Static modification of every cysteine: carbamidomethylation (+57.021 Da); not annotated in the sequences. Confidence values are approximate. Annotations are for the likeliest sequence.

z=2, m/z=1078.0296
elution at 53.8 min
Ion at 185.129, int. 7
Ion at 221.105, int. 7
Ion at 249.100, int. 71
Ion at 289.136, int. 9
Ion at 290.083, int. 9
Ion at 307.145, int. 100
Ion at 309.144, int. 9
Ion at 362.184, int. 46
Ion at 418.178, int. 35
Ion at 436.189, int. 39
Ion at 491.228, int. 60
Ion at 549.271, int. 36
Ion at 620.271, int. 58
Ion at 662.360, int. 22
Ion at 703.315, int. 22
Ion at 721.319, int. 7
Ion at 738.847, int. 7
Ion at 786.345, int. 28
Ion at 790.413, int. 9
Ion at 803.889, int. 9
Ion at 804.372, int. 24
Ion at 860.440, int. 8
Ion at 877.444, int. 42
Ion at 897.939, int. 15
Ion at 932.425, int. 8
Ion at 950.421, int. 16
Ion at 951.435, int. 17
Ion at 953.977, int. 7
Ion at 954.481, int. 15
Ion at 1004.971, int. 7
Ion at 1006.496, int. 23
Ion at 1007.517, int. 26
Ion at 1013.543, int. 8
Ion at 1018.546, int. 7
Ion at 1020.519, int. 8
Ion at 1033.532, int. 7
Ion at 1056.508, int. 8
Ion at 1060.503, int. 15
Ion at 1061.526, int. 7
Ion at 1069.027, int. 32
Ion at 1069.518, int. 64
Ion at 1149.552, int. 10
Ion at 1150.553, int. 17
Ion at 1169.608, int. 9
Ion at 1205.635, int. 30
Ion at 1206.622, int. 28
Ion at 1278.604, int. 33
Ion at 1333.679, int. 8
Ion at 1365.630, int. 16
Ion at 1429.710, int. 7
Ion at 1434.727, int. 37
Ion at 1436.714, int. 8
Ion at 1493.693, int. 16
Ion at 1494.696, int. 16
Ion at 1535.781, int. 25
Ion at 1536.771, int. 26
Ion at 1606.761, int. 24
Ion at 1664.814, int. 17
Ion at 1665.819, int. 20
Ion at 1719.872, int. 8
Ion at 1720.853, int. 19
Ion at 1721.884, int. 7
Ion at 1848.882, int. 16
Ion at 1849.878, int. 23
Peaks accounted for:
307.145: y2
436.189: y3
549.271: y4
662.360: y5
790.413: y6
877.444: y7
1006.496: y8
1205.635: y10
1333.679: y11
1434.727: y12
1535.781: y13
1664.814: y14
953.977: y16++
249.100: b2
362.184: b3
491.228: b4
620.271: b5
721.319: b6
950.421: b8
1149.552: b10
1278.604: b11
1365.630: b12
1493.693: b13
1606.761: b14
803.889: b14++
1719.872: b15
860.440: b15++
1848.882: b16
1004.971: b17++
289.136: y2-H2O
418.178: y3-H2O
703.315: b6-H2O
932.425: b8-H2O
1060.503: b9-H2O
738.847: b13-NH3++
221.105: a2
1069.027: precursor-H2O++
1069.518: precursor-NH3++
290.083: int EC
954.481: y16++ isotope
1494.696: b13 isotope
1536.771: y13 isotope
1665.819: y14 isotope
1849.878: b16 isotope
Assignment: (pyro)-QHLEETTQKAESQLLECK (99%)
Modifications: cyclisation to pyroglutamate on the N-terminus | Monoisotopic mass: 2154.0263 Da | Mass error: +8.5 ppm | Intensity explained: 81% | Measured neutral mass: 2154.045 Da | Order not fixed by the main ion series: Q1-H2, K9-A10

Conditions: The sample comes from Homo sapiens. Experimental condition: extract: whole proteome; method: triplex SILAC (light/medium/heavy), basic reversed-phase fractionation, Q Exactive; silac mix: light DMSO, medium lenalidomide 1 uM, heavy lenalidomide 10 uM; fraction: 16. Digestion protease: trypsin. The spectra were recorded with HCD fragmentation.